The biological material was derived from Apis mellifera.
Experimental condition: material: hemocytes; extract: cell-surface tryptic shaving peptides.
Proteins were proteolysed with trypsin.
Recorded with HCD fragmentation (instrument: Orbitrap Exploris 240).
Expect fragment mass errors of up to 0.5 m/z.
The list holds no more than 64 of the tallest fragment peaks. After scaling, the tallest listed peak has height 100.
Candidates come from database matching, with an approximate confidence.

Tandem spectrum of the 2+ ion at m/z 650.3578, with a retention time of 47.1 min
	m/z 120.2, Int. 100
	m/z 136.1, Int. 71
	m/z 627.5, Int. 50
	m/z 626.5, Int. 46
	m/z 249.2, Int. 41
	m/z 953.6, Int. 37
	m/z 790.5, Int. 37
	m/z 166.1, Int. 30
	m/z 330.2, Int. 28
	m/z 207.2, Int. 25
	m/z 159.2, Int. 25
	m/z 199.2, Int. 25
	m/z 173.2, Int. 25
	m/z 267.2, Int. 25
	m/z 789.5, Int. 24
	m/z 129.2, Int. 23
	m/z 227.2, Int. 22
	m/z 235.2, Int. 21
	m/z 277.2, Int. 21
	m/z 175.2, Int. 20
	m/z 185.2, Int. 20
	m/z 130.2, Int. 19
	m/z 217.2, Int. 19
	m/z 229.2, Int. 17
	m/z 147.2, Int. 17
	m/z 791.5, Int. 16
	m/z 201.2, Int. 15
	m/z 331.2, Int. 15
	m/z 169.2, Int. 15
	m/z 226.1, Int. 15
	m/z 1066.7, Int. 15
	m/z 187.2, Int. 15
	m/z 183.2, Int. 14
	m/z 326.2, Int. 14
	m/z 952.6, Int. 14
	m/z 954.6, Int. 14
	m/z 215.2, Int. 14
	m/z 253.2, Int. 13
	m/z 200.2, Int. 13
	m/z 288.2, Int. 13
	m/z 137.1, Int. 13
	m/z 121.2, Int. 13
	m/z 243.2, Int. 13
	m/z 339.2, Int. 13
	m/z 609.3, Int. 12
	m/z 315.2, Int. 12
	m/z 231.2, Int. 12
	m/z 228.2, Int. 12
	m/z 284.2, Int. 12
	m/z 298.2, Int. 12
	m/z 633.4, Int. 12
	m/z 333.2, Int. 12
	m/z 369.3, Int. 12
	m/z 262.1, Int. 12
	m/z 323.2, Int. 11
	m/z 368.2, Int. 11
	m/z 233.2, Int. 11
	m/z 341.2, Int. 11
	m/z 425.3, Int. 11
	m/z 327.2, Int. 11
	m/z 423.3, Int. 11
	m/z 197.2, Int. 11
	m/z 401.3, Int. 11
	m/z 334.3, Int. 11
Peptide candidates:
  FSLYYPQLLR, 0.99
Elemental formula: C64H94N14O15
Precursor error: -1.0 ppm
Intensity explained: 23%
Backbone bonds with an ion: 7 of 9
Measured neutral mass: 1298.701 Da
Termini: one end was not made by the enzyme
Fragment annotation:
imm(Y)	136.1
y(1)	175.2
a(2)	207.2
b(2)-H2O	217.2
b(2)	235.2
y(2)	288.2
b(3)-H2O	330.2
y(3)	401.3
y(5)	626.5
y(6)	789.5
y(7)	952.6